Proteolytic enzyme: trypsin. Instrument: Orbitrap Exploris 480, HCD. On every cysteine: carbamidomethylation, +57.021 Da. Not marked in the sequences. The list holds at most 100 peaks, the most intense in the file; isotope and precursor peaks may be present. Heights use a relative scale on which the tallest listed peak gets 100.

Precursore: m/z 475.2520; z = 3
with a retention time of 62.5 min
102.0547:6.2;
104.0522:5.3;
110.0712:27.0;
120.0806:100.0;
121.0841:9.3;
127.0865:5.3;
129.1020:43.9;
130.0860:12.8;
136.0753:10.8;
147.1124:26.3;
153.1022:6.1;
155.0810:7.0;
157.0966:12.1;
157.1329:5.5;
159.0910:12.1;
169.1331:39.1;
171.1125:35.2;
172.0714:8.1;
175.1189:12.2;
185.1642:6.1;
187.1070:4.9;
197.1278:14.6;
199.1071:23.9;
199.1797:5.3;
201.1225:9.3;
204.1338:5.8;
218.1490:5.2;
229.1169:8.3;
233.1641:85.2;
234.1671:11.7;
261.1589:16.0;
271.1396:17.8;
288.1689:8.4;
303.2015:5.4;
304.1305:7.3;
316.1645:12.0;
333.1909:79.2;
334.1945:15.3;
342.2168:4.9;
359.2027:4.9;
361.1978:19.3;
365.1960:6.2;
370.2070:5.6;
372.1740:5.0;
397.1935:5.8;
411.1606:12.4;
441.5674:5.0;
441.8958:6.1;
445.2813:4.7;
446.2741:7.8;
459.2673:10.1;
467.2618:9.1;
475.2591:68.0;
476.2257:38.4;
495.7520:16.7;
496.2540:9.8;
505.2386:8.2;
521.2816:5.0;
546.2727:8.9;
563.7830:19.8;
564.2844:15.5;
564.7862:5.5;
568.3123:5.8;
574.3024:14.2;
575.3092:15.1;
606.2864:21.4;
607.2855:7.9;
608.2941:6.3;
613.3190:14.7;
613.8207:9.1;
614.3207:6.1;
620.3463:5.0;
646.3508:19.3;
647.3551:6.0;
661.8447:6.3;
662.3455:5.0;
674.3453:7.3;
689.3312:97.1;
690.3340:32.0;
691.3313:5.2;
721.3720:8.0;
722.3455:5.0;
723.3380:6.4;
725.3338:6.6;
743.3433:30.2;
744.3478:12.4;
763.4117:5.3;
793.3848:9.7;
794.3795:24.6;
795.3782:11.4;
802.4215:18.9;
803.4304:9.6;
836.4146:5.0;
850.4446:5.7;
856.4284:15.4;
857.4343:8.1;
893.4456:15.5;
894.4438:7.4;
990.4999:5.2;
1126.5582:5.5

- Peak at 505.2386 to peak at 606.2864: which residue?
  Difference 101.0478, in line with threonine (T) (residue mass 101.0477).

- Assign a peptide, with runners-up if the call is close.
  TPVGNVIHTGDWK - 0.90

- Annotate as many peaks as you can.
  y2: 333.1909
y1-H2O: 129.1020
a2: 171.1125
y6: 743.3433
imm H: 110.0712
y1: 147.1124
b2: 199.1071
y5: 606.2864
y10 2+: 563.7830
internal-VGN: 271.1396
y10 2+ 13C: 564.2844
y7: 856.4284
y2 13C: 334.1945
y11 2+: 613.3190
y1-NH3: 130.0860
y6 13C: 744.3478
internal-HTGD: 411.1606
imm W: 159.0910
y2-NH3: 316.1645
y11 2+ 13C: 613.8207
internal-PVGNV: 467.2618
b11 2+: 546.2727
y4: 505.2386
y7 13C: 857.4343
y5 13C: 607.2855
y6-H2O: 725.3338
y5 13C2: 608.2941
y12 2+: 661.8447
y11 2+ 13C2: 614.3207
b6: 568.3123
internal-VGNV: 370.2070
y10: 1126.5582
y10 2+ 13C2: 564.7862
y6 2+: 372.1740
y12 2+ 13C: 662.3455
y12 3+: 441.5674